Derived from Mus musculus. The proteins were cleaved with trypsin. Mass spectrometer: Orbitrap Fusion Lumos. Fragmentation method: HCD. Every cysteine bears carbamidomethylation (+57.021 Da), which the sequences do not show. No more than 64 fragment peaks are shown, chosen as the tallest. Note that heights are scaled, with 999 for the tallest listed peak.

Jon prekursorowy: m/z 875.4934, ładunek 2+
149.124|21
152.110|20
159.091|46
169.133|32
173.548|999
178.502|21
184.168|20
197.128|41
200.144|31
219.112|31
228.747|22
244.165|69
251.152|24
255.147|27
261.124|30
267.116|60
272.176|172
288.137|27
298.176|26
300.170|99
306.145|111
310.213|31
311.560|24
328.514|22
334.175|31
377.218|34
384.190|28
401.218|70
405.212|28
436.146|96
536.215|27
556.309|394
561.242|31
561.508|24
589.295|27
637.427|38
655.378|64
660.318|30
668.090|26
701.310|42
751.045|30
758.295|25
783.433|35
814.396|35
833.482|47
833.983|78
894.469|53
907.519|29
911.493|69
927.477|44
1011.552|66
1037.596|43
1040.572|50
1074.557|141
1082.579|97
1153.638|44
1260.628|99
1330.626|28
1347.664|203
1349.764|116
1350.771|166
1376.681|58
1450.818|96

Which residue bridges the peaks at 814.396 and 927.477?
A difference of 113.081 is observed; it matches leucine or isoleucine (L/I), residue mass 113.084.

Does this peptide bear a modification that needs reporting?
No reportable modification.

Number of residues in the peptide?
A total of 14 residues.

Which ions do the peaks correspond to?
159.091 immonium W, 272.176 a_2+, 300.170 b_2+, 401.218 b_3+, 701.310 y_5+, 814.396 y_6+, 927.477 y_7+, 1040.572 y_8+, 1153.638 y_9+, 1349.764 y_11+, 1350.771 y_11+ isotope, 1450.818 y_12+

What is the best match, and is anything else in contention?
1. WITPVLLLIDFYEK (confidence 99%)

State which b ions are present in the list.
b2 and b3.

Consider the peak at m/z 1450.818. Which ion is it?
What appears at m/z 1450.818 is y_12+, namely the last 12 residues (TPVLLLIDFYEK), charge 1+.

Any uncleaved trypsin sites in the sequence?
No missed cleavages.